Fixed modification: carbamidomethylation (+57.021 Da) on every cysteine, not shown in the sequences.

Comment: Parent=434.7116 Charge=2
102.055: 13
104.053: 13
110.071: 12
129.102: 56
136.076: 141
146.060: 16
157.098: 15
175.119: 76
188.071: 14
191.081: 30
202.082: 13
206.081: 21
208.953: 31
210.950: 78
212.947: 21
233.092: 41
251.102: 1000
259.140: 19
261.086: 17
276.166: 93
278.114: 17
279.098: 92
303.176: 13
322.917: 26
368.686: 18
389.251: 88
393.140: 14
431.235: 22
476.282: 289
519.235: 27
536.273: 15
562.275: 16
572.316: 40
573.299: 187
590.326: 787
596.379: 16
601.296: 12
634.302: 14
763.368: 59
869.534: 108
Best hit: DYNSLTR
Conf.: 99%
PTMs: none
Theoretical neutral mass: 867.4086 Da
Precursor error: +0.0 ppm
Bonds covered: 5 of 6
Source protein: Integrin beta-4 (ITGB4, P16144)
Measured neutral mass: 867.409 Da
Residues the ladder does not order: D1-Y2
Matched peaks: imm. Y 136.076; y1+ 175.119; int(NS) 202.082; a2+ 251.102; y2-NH3+ 259.140; b2-H2O+ 261.086; y2+ 276.166; int(YN) 278.114; b2+ 279.098; y6-NH3++ 368.686; y3+ 389.251; b3+ 393.140; y4+ 476.282; y5-H2O+ 572.316; y5-NH3+ 573.299; y5+ 590.326

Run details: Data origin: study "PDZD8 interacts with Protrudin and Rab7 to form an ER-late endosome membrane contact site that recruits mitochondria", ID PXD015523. Sample: Homo sapiens. DSP-crosslinked HCT116 lysates; antibody pull-down on protein G magnetic beads, on-column trypsin digestion, C18 StageTips; 50 cm PepMap column, 140 min gradient, Q Exactive Plus, data-dependent top-10 HCD; MaxQuant/Andromeda peak lists. Recorded for this sample: strain: HCT116; material: cells; treatment: DSP crosslinking; extract: immunoprecipitation, on-bead tryptic digest. Protein digestion was performed with trypsin. Acquisition was done on Q Exactive Plus. Note that fragments of known charge are reported as if singly charged.